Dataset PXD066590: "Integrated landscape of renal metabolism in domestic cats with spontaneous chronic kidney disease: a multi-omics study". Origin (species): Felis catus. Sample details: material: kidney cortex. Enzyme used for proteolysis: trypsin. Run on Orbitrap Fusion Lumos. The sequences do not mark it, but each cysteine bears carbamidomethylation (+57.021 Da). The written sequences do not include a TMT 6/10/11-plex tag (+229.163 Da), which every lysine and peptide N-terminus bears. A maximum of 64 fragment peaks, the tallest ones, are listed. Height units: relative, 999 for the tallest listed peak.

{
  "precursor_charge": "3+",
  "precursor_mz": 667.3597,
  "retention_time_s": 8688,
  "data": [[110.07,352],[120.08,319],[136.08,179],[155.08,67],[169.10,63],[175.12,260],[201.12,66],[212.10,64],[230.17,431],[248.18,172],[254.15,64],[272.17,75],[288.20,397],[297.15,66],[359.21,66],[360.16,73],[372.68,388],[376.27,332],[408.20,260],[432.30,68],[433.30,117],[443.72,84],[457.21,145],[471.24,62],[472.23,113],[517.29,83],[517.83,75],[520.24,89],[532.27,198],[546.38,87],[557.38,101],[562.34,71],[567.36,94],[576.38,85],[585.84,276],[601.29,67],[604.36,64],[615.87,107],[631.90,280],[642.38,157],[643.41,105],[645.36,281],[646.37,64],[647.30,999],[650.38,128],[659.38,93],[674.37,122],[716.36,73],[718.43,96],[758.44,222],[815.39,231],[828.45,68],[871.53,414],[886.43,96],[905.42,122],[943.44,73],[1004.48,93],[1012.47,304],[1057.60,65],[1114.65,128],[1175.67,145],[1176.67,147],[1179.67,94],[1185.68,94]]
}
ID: ACADPAAGSVILLEN(deam)LR, probability 0.99
Modifications: deamidation on N15 | Calculated mass: 1999.0611 Da | Explained intensity: 41% | Backbone bonds with an ion: 10 of 16 | From protein: Phosphoglycerate kinase (PGK1, A0ABI7VS88)
Identified fragments: y1 at 175.12, y2 at 288.20, y5 at 645.36, y6 at 758.44, y7 at 871.53, y10 at 1114.65, y11 at 1185.68, b3 at 532.27, b4 at 647.30, b6 at 815.39, b7 at 886.43, b8 at 943.44, b9-H2O at 1012.47, internal PAAG at 297.15, internal LLEN(deam) at 471.24, whole tag at 230.17